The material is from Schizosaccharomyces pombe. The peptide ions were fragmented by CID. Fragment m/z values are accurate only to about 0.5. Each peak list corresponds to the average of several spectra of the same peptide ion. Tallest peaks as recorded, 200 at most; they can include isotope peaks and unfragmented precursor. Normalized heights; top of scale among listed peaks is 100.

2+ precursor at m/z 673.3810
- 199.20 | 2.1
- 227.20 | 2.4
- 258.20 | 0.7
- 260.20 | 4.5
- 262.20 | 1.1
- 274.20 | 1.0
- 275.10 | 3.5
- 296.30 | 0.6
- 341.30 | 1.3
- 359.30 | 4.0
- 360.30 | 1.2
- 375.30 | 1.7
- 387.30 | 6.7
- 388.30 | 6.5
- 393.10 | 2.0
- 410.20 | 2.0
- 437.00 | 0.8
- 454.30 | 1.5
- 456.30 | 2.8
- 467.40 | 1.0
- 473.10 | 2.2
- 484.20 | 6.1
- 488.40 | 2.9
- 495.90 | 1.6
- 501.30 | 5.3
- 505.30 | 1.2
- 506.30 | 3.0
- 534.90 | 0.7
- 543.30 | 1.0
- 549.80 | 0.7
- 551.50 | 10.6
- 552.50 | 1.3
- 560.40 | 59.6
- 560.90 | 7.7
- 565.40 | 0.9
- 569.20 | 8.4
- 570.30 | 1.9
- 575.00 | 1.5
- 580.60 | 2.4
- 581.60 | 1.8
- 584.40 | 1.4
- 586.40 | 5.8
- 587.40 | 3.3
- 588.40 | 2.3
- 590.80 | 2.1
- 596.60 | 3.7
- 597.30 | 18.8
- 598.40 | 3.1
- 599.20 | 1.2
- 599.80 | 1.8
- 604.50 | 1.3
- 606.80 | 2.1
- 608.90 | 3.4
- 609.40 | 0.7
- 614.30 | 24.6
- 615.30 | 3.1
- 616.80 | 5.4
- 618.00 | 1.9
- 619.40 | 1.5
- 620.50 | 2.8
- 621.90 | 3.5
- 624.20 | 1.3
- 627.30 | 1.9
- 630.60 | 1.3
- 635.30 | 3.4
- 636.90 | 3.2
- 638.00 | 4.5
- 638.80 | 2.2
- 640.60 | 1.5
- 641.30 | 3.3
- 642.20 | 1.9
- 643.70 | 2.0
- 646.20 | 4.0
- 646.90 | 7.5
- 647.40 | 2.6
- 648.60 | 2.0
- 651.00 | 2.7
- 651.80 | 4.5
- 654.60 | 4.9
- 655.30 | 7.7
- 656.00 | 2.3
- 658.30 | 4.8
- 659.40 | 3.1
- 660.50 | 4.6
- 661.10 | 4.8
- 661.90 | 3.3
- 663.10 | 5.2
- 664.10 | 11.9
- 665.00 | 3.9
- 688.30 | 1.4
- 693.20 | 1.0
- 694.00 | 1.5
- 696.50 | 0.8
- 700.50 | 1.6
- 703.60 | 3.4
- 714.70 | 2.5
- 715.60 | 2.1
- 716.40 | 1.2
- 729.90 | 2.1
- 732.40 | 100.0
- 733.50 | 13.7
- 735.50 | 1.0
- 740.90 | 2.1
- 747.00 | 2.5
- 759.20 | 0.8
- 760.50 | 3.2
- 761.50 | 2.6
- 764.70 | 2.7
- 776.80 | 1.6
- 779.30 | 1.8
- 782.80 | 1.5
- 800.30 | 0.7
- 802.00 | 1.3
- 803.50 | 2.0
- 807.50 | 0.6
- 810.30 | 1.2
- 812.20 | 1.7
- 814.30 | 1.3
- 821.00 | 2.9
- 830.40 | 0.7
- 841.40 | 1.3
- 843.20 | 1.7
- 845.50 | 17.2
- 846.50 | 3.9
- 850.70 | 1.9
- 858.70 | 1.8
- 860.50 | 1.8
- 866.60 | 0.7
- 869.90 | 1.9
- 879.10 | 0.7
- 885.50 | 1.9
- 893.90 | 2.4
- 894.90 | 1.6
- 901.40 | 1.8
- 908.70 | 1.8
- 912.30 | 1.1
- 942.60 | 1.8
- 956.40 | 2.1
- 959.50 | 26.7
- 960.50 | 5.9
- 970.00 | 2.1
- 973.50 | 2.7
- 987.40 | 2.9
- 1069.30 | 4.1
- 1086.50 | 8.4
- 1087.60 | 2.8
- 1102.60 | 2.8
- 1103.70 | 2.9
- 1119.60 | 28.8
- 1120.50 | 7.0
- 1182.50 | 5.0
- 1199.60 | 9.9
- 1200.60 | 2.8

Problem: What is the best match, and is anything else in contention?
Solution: LLC[+57.0215]NLPFEVIK 0.99

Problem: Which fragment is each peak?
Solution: a2 199.20; b2 227.20; y2 260.20; b3 387.30; b4-NH3 484.20; y4 488.40; b4 501.30; y9-H2O²⁺ 551.50; y9²⁺ 560.40; b5-NH3 597.30; b5-NH3 13C 598.40; b5 614.30; b5 13C 615.30; y5 635.30; p-H2O²⁺ 664.10; y6 732.40; y6 13C 733.50; y7 845.50; y7 13C 846.50; y8 959.50; y8 13C 960.50; b8 987.40; b9 1086.50; b9 13C 1087.60; y9 1119.60; y9 13C 1120.50; b10-NH3 1182.50; b10 1199.60; b10 13C 1200.60

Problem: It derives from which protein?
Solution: BTB/POZ domain-containing protein 2 (btb2, O74778), residues 196 to 206.

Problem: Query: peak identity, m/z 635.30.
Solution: What appears at m/z 635.30 is y5, namely the last 5 residues (FEVIK), charge 1+.

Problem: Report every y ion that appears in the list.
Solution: y2, y4, y5, y6, y7, y8 and y9.